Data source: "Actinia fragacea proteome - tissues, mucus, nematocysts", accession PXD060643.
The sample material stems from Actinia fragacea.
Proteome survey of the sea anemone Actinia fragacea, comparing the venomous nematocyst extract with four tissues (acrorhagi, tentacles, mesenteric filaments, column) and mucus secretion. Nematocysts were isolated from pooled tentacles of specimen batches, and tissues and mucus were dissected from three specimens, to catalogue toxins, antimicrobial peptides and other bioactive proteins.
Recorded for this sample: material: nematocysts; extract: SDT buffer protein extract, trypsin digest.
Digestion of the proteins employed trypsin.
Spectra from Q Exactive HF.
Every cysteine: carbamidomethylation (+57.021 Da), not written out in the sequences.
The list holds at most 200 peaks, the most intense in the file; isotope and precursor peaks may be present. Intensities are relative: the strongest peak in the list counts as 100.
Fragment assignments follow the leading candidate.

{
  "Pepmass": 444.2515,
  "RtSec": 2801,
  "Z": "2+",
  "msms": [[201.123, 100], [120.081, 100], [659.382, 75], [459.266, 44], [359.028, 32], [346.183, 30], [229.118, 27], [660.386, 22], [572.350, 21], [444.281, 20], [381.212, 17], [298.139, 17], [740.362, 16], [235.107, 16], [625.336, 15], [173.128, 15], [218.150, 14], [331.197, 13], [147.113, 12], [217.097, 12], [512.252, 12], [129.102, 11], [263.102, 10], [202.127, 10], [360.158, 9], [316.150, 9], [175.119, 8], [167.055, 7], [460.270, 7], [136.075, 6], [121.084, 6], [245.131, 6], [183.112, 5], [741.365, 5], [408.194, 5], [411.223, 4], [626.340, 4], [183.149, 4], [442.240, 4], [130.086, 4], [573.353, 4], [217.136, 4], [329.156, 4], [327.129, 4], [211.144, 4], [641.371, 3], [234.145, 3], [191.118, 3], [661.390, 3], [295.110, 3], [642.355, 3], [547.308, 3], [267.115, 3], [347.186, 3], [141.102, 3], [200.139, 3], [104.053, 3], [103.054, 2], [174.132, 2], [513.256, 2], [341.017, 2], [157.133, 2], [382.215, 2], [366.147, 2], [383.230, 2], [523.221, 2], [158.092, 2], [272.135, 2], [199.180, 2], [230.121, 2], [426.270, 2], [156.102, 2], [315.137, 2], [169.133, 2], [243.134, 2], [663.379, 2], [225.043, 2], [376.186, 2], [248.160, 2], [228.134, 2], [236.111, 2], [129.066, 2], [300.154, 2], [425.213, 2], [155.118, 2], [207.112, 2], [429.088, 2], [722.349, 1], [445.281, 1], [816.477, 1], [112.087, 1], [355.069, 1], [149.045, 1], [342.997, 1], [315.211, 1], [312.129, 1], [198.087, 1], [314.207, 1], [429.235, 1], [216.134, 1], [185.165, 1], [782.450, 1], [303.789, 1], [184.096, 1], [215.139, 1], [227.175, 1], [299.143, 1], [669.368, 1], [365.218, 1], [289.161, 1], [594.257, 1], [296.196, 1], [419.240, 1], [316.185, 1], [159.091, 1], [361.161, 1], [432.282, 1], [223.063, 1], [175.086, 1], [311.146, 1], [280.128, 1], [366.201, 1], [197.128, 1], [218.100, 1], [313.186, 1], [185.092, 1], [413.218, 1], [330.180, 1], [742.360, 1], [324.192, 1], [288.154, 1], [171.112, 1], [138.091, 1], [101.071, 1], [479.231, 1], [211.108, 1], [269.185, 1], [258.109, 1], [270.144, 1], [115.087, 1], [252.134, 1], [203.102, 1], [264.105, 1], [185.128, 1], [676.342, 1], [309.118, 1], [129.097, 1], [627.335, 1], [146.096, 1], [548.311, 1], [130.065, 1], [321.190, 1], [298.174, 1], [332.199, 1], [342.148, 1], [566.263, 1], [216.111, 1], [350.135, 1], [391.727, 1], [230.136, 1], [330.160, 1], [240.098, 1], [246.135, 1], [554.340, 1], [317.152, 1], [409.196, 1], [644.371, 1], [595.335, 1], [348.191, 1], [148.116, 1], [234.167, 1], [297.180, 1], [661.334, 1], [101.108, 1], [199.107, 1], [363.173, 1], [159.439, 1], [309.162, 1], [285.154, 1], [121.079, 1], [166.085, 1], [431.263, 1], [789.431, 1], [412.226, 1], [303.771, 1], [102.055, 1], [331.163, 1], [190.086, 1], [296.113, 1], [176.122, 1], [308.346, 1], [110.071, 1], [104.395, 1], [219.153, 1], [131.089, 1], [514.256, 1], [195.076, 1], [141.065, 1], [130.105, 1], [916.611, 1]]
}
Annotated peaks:
175.119: y1 +R
289.161: y2 +N
346.183: y3 +G
459.266: y4 +L
230.136: y4(2+)
572.350: y5 +L
659.382: y6 +S
229.118: b2 +DL
316.150: b3 +S
429.235: b4 +L
158.092: y1-NH3
272.135: y2-NH3
329.156: y3-NH3
442.240: y4-NH3
641.371: y6-H2O
642.355: y6-NH3
321.190: y6-H2O(2+)
211.108: b2-H2O
298.139: b3-H2O
411.223: b4-H2O
201.123: a2
288.154: a3
171.112: int LG
199.180: int LL-CO
227.175: int LL
285.154: int LGN
296.196: int LSL-H2O
314.207: int LSL
112.087: Imm-R-NH3
176.122: y1 isotope
202.127: a2 isotope
230.121: b2 isotope
299.143: b3-H2O isotope
317.152: b3 isotope
330.160: y3-NH3 isotope
347.186: y3 isotope
348.191: y3 2nd isotope
412.226: b4-H2O isotope
460.270: y4 isotope
573.353: y5 isotope
660.386: y6 isotope
661.390: y6 2nd isotope
Hits:
1) DLSLLGNR | 95%
Elemental formula: C37H66N12O13; Calculated mass: 886.4872 Da; Error: +1.4 ppm; Stretches of unproven order: D1-L2
Probable co-eluting peptide: AGVLDALTK (2+, m/z 444.26): b2 129.066, y1 147.113, b3 228.134, y2 248.160, y4 432.282, y5 547.308, y8 816.477